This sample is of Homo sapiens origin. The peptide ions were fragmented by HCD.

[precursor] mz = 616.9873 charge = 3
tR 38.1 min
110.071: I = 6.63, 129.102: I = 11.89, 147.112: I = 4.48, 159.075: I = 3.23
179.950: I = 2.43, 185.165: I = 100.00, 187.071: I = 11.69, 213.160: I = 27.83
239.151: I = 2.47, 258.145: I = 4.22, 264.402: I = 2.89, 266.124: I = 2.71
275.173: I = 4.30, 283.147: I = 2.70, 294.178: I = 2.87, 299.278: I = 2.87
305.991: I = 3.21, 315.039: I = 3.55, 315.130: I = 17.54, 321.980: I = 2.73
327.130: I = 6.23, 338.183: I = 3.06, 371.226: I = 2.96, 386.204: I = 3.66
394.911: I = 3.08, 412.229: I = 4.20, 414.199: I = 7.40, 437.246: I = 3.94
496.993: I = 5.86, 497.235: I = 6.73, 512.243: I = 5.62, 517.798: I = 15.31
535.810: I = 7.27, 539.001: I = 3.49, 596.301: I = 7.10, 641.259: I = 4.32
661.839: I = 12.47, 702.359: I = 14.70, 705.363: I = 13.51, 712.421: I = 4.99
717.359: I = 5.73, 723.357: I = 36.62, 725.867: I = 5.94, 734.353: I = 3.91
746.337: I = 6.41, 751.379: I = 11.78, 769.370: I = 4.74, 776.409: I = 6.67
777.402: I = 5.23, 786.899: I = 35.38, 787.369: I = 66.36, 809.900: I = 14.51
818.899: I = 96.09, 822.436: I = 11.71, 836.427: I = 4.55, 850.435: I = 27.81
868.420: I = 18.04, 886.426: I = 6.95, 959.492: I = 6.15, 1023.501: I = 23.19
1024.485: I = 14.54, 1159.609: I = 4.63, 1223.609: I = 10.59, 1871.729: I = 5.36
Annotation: 147.112 y1 +K | 275.173 y2 +Q | 412.229 y3 +H | 886.426 y7 | 512.243 y8^2 +H | 1223.609 y10 +TV | 661.839 y11^2 +V | 725.867 y12^2 +Q | 818.899 y14^2 +GE | 213.160 b2 +LV | 129.102 y1-18 | 258.145 y2-17 | 723.357 y6-64 | 959.492 y8-64 | 1159.609 y10-64 | 717.359 y12-17^2 | 786.899 y14-64^2 | 809.900 y14-18^2 | 185.165 a2 | 159.075 internal-GE-28 | 187.071 internal-GE | 266.124 internal-HQ | 315.130 internal-GEQ | 338.183 internal-TVH | 414.199 internal-VGEQ | 110.071 imm H
Likeliest peptide: LVGEQVTVHVPM[Oxidation]MHQK (0.55); or LVGEQVTVHVPMM[Oxidation]HQK (0.45)
Same sequence; the site is what is uncertain.